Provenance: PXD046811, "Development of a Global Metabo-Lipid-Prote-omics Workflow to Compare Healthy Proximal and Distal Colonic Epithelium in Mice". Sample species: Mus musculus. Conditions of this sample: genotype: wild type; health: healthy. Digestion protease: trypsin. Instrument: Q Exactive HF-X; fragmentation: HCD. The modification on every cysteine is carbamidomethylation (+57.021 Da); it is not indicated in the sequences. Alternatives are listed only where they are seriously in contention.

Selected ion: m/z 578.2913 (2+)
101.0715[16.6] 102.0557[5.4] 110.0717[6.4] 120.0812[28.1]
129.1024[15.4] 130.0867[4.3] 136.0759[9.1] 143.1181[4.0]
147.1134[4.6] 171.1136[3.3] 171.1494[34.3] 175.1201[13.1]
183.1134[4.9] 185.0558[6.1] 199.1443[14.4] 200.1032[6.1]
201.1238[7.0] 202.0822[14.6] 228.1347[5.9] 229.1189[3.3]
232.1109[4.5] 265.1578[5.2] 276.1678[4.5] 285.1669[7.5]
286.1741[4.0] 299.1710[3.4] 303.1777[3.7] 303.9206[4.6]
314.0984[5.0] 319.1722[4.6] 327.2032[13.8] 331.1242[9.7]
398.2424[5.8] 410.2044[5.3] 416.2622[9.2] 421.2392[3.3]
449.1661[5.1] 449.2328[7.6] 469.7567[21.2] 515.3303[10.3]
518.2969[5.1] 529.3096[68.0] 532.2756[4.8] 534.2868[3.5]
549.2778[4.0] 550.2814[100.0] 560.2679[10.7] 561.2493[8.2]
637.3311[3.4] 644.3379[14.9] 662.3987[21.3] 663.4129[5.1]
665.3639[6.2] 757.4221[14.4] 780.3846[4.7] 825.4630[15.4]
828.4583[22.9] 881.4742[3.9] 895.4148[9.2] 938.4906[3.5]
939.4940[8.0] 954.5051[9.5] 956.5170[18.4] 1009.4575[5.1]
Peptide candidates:
1. SNEYFVLQR (prob. 0.99)
Modifications: none
Elemental formula: C52H78N14O16
Theoretical neutral mass: 1154.5720 Da
Error: -3.4 ppm
Intensity explained: 27%
Cleavages seen: 7 of 8
Protein: TBC1 domain family member 8B (Tbc1d8b, A3KGB4)
Organism: Mus musculus
Residues whose order the peaks leave open: S1-N2
Explained peaks: 120.0812 is imm F; 662.3987 is y5; 101.0715 is imm Q; 825.4630 is y6; 202.0822 is b2; 175.1201 is y1; 515.3303 is y4; 331.1242 is b3; 954.5051 is y7; 416.2622 is y3; 136.0759 is imm Y; 285.1669 is y2-H2O; 185.0558 is b2-NH3; 102.0557 is imm E; 410.2044 is YFV internal; 314.0984 is b3-NH3; 303.1777 is y2
Likely co-fragmented peptide: VVQALDPLGSR [z=2] - 199.1443 is b2; 319.1722 is y3; 327.2032 is b3; 398.2424 is b4; 529.3096 is y5; 644.3379 is y6; 757.4221 is y7; 828.4583 is y8; 956.5170 is y9